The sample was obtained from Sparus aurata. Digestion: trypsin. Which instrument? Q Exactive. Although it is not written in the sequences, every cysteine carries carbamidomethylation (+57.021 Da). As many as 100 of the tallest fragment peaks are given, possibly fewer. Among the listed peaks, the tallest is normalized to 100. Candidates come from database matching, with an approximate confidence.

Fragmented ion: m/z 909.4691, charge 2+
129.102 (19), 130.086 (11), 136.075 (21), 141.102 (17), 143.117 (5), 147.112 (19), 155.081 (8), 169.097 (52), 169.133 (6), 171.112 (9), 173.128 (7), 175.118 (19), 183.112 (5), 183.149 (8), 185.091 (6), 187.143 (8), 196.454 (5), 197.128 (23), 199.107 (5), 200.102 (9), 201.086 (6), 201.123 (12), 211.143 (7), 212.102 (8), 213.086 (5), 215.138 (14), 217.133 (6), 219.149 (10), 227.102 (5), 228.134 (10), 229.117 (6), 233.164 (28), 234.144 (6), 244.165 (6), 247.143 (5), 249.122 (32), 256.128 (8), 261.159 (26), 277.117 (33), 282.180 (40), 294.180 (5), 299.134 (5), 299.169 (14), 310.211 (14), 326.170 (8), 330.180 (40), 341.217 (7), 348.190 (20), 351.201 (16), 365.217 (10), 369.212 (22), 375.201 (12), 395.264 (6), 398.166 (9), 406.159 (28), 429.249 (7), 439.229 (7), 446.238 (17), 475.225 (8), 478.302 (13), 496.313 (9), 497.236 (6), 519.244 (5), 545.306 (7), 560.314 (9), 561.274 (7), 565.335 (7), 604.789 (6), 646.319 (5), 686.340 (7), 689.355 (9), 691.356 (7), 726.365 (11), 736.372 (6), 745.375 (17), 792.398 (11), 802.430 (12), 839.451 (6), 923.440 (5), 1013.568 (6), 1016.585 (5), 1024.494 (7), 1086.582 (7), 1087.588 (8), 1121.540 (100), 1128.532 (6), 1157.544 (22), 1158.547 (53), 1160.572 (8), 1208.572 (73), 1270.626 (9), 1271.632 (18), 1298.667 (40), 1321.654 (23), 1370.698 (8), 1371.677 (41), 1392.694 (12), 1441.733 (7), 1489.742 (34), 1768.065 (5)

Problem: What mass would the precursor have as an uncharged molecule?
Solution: With 1.00728 as the proton mass, (m/z − 1.00728) × 2 = 1816.924 Da.

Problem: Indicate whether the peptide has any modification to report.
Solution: Modifications to report: none.

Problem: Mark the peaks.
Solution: 129.10 y1-H2O+; 130.09 y1-NH3+; 136.08 imm Y; 147.11 y1+; 233.16 a2+; 234.14 y2+; 261.16 b2+; 330.18 b3-H2O+; 348.19 b3+; 429.25 b4-H2O+; 686.34 y12++; 726.37 y6+; 839.45 y7+; 1160.57 y10+; 1371.68 y12+

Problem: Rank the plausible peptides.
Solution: FISVPNSYAISLYESK
Estimated confidence: 0.99
Apparently also in the isolation window: ITLPALSPTMTMGTVQR (2+, m/z 908.99): 175.12 y1+; 215.14 b2+; 496.31 b5+; 560.31 y5+; 691.36 y6+; 792.40 y7+; 923.44 y8+; 1024.49 y9+; 1121.54 y10+; 1208.57 y11+; 1321.65 y12+; 1392.69 y13+; 1489.74 y14+